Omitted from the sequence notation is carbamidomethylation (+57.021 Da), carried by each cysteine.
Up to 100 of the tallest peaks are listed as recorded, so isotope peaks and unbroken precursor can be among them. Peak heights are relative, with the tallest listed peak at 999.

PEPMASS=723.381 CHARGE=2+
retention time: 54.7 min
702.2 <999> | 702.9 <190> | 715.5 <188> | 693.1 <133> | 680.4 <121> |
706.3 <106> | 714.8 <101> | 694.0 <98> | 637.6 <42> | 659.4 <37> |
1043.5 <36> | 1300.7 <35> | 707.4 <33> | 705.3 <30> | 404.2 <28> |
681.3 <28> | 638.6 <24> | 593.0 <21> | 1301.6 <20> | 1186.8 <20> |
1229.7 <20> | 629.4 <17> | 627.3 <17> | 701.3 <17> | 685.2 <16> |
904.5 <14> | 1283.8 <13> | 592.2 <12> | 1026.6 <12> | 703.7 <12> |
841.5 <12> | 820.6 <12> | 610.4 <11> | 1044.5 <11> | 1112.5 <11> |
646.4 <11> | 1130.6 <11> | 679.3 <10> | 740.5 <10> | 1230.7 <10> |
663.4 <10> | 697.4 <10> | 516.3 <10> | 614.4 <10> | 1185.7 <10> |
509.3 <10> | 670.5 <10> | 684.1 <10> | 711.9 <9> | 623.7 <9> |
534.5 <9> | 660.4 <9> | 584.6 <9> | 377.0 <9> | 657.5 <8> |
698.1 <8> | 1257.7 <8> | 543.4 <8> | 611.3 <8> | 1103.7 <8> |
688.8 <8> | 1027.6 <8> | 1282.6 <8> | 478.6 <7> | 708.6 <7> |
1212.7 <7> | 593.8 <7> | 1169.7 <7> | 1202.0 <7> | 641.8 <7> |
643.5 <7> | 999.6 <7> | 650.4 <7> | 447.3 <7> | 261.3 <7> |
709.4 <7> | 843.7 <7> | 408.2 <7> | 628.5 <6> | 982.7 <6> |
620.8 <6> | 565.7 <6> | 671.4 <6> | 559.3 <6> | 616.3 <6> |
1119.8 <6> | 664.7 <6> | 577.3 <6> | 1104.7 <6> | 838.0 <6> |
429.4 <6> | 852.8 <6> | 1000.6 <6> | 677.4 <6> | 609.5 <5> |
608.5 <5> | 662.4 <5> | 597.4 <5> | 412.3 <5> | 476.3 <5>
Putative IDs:
#1 [Carbamyl]-FAVEYRKTFNK, probability 0.15
#2 FAVEYRKTFNK[Carbamyl], probability 0.10
Observed mass: 1444.747 Da
Marked peaks (best match): 637.6 (y5), 593.0 (y9²⁺)

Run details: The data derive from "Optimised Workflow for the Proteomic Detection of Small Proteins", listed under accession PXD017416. The sample analysed here came from Bacillus subtilis subsp. subtilis str. 168. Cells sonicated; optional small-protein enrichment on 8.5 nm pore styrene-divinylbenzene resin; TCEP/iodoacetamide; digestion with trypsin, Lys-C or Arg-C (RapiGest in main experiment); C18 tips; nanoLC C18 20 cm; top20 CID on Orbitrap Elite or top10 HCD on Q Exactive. Sample details: strain: 168 trp+; material: cells; extract: Lys-C digest; method: LTQ Orbitrap Elite, CID. For digestion, trypsin was used. Fragmentation = CID. Fragment tolerance: 0.5 m/z.